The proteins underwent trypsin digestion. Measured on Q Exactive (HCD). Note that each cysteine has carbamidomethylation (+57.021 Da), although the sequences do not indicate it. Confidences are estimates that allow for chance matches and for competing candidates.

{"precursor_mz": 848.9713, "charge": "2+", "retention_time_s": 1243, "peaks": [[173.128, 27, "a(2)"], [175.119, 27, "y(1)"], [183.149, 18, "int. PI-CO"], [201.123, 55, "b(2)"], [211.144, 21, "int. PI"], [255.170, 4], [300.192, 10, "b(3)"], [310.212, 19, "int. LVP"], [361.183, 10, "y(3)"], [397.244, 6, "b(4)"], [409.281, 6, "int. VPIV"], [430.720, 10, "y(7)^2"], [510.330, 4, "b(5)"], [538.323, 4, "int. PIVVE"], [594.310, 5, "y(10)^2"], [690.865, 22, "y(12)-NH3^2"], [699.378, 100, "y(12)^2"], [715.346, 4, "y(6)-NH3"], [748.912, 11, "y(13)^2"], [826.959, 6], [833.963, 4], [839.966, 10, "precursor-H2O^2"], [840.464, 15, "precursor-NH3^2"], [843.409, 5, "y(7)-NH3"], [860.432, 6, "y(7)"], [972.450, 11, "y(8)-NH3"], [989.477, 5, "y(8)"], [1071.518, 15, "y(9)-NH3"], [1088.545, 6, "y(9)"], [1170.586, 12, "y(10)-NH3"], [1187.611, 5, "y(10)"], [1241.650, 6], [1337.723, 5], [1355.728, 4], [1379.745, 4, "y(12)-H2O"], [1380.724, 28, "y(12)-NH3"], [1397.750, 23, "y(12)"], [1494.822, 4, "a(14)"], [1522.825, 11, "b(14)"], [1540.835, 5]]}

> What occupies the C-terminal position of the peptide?
That is arginine (R).

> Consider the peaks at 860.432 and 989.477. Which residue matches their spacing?
The step is 129.045; glutamate (E) has residue mass 129.043 and matches it.

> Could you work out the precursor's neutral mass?
1695.928 Da, where the mass equals 2 times (m/z − 1.00728).

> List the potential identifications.
SLVPIVVEQTNRGER
Assignment confidence: secure

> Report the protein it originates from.
ATP-dependent Clp protease proteolytic subunit (clpP, A3DJ10, Acetivibrio thermocellus), residues 2 to 16; it is shared, with other genes numbering 1.

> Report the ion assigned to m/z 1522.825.
Ion b(14) is the peak at m/z 1522.825: the first 14 residues (SLVPIVVEQTNRGE), charge 1+.

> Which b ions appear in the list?
b2, b3, b4, b5 and b14.